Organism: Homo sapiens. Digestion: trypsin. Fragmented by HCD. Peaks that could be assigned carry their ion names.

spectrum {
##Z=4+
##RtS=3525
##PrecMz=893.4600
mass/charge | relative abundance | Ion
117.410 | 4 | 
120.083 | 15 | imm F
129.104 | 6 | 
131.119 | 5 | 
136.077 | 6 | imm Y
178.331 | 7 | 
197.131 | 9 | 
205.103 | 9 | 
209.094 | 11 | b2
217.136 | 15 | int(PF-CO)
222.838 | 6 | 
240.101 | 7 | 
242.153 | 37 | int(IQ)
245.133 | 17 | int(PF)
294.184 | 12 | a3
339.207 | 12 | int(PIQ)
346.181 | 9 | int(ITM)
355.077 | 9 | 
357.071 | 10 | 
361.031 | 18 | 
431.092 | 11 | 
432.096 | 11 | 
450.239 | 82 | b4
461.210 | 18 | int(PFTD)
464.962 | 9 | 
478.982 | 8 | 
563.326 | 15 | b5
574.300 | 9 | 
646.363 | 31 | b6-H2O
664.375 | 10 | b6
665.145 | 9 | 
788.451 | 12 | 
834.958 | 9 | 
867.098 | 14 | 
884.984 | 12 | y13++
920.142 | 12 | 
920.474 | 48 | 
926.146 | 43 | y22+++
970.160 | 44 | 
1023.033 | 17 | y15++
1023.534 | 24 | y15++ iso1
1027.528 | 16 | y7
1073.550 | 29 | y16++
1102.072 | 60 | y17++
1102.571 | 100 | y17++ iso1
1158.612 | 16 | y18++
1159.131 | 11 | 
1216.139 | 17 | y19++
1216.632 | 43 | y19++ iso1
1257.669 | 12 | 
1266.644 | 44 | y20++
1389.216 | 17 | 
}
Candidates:
#1 (pyro)-QPIQITMPFTDIGTFETVWQVKFYNYHKR | probable
PTMs: cyclisation to pyroglutamate on the N-terminus
Molecular formula: C169H244N40O44S
Calculated mass: 3569.7806 Da
Precursor mass error: +8.5 ppm
Intensity explained: 69%
Protein's organism: Homo sapiens
Measured neutral mass: 3569.811 Da